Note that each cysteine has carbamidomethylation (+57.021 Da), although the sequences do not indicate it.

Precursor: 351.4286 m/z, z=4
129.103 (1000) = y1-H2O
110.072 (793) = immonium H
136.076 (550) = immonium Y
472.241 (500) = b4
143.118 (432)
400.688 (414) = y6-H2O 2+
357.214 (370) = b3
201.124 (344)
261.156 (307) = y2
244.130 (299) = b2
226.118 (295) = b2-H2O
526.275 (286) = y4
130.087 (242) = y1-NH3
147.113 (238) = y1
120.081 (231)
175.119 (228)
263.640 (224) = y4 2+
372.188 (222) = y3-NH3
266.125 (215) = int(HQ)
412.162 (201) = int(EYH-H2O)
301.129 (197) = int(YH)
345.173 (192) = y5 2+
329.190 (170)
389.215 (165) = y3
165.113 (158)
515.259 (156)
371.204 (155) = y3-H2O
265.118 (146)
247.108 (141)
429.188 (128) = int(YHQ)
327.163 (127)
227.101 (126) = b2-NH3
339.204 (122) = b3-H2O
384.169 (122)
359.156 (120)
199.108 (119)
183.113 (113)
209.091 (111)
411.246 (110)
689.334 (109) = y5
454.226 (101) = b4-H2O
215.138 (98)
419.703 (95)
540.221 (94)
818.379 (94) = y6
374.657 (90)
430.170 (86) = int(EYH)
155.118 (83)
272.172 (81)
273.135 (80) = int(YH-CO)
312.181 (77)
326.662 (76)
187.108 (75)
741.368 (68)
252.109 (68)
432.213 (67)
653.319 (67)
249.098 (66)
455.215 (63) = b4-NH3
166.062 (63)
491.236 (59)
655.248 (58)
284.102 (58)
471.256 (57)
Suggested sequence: KDIDIEYHQNK
Probability: 99%
Monoisotopic mass: 1401.6888 Da | Precursor error: -2.5 ppm | Matched intensity: 65% | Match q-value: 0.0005 | Order not shown by the fragments: K1-D2

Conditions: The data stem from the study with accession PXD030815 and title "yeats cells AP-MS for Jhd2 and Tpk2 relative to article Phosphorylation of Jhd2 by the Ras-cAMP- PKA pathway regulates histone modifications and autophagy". Sampled organism(s): Saccharomyces cerevisiae. The sample: material: affinity-purified protein complexes from cell lysate; medium: YPD rich medium; time: grown to OD600 1.0; extract: anti-FLAG or IgG bead affinity purification, on-bead trypsin digest. Proteolytic enzyme: trypsin. For these measurements the instrument was Q Exactive HF and fragmentation was done by HCD.